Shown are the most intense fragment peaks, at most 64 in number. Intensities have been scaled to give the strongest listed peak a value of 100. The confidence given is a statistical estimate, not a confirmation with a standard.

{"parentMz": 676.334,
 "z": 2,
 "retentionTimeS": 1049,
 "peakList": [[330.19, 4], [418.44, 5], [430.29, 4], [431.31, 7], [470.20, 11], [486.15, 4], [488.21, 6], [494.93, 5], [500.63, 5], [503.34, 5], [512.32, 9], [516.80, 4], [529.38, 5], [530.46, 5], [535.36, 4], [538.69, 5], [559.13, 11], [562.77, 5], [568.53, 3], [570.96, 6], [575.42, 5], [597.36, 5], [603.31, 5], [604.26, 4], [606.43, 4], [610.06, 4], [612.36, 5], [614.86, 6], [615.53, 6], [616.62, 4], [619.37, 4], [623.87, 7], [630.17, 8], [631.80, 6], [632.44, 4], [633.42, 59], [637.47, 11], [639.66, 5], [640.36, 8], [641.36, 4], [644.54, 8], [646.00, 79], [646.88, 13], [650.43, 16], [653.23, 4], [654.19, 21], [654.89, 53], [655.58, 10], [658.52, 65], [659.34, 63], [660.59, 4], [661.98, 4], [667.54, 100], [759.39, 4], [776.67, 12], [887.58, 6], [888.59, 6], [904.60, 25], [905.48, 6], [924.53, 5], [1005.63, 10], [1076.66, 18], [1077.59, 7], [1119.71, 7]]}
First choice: QFATGANSEQK(+43.01)K
Confidence: weak, 40%
Other possibilities: QFATGANSEQKK(+43.01), very weak, 5%
The site of the modification is ambiguous.
Measured neutral mass: 1350.653 Da
Annotation, assuming the first: 575.42 = y4, 776.67 = y6, 904.60 = y8, 1005.63 = y9, 1076.66 = y10, 644.54 = y5-H2O, 887.58 = y8-NH3, 330.19 = b3-NH3, 430.29 = b4-H2O, 431.31 = b4-NH3, 488.21 = b5-NH3, 888.59 = b9-H2O, 667.54 = precursor-H2O²⁺, 905.48 = y8 13C, 1077.59 = y10 13C

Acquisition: Species: Bacillus subtilis subsp. subtilis str. 168. Digestion: trypsin. Fragmentation type: CID. Fragment tolerance: 0.5 m/z.